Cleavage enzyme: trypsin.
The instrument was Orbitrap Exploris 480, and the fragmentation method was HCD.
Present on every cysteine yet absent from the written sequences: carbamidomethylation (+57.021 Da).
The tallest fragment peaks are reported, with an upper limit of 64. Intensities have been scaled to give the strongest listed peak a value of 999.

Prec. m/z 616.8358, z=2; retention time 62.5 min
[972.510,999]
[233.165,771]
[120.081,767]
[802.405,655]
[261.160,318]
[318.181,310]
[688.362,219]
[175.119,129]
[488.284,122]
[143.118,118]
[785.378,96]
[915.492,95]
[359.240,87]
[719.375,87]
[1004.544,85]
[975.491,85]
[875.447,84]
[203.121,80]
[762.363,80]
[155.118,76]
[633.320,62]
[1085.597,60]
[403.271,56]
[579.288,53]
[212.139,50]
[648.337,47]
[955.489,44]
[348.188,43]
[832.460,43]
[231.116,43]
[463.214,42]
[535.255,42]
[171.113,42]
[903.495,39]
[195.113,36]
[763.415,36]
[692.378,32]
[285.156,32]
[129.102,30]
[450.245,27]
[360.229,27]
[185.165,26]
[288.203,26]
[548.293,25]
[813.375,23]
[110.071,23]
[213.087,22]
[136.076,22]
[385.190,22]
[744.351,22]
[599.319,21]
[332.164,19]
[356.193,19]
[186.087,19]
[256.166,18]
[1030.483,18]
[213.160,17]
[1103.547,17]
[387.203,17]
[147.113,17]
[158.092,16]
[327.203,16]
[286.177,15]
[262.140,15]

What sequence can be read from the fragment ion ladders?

The precursor appears at m/z 616.8358 with charge 2+; its neutral mass is 1231.657 Da.

y ladder, starting at 19.018 for water plus a proton, read from the C-terminus:
y1 175.119: +156.101 = R
y2 288.203: +113.084 = L/I
y3 359.240: +71.037 = A
y4 488.284: +129.044 = E
y6 688.362: +200.078 = a gap consistent with A + E
y7 802.405: +114.043 = N
y8 915.492: +113.087 = L/I
y9 972.510: +57.018 = G
y10 1085.597: +113.087 = L/I
From the last y ion to the whole peptide (MH+): 147.07 = F

In the b series, reading runs from the N-terminus and begins at a proton (1.007):
b2 261.160: +260.153 = a gap consistent with F + L/I
b3 318.181: +57.021 = G

Combined: FLGLN<200.078>EALR. These steps give only the mass of each gap. Any L could be I.

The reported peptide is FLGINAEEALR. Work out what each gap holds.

200.078 Da is AE, whose residues add up to 200.080.
Its calculated mass is 1231.656 Da, and the precursor gives 1231.657.

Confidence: 0.99
Peak assignments:
175.119,y1
288.203,y2
359.240,y3
488.284,y4
688.362,y6
802.405,y7
915.492,y8
972.510,y9
1085.597,y10
261.160,b2
318.181,b3
158.092,y1-NH3
785.378,y7-NH3
955.489,y9-NH3
599.319,b6-NH3
233.165,a2
143.118,internal LG-CO
171.113,internal LG
186.087,internal NA
285.156,internal GIN
356.193,internal GINA
120.081,immonium F